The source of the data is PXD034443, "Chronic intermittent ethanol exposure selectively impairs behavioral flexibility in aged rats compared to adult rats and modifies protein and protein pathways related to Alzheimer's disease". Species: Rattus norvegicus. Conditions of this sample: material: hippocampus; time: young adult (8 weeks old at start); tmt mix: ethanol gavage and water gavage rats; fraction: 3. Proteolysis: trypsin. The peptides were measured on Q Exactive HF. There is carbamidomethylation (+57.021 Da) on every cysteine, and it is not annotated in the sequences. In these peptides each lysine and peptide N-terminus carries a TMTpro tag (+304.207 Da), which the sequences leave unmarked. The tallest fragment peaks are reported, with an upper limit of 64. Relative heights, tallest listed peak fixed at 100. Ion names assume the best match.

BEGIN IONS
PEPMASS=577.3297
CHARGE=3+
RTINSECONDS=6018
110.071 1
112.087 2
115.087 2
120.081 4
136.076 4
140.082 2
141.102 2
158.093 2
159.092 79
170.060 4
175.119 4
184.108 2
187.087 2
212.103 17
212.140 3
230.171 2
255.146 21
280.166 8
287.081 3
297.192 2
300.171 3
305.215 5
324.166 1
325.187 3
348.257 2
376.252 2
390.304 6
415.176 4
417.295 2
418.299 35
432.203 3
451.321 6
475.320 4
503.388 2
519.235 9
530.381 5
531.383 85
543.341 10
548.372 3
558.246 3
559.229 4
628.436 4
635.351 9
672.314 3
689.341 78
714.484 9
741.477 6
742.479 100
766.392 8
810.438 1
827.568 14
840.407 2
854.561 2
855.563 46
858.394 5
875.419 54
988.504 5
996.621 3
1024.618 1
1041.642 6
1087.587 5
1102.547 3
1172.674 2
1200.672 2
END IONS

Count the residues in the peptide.
It contains 12 residues.

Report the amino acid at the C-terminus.
Arginine, symbol R.

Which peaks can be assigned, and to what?
b4 = 742.479, b2 = 531.383, imm. W = 159.092, y6 = 689.341, y7 = 875.419, b5 = 855.563, b1 = 418.299, y2-NH3 = 255.146, internal-PN = 212.103, a5 = 827.568, y4 = 519.235, a4 = 714.484, a1 = 390.304, b6 = 1041.642, y8 = 988.504, tag ion = 305.215, y7-NH3 = 858.394, b3 = 628.436, y1 = 175.119, y3-NH3 = 415.176, y5-NH3 = 559.229, internal-LPN = 325.187, y3 = 432.203, internal-IW = 300.171, y9 = 1102.547, y6-NH3 = 672.314, y5-H2O = 558.246, a2 = 503.388, y1-NH3 = 158.093, internal-PN-CO = 184.108, imm. R-NH3 = 112.087, b6-NH3 = 1024.618

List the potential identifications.
ILPNIWLGSCPR, 0.99

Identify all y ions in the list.
y1, y3, y4, y6, y7, y8 and y9.

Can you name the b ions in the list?
b1, b2, b3, b4, b5 and b6.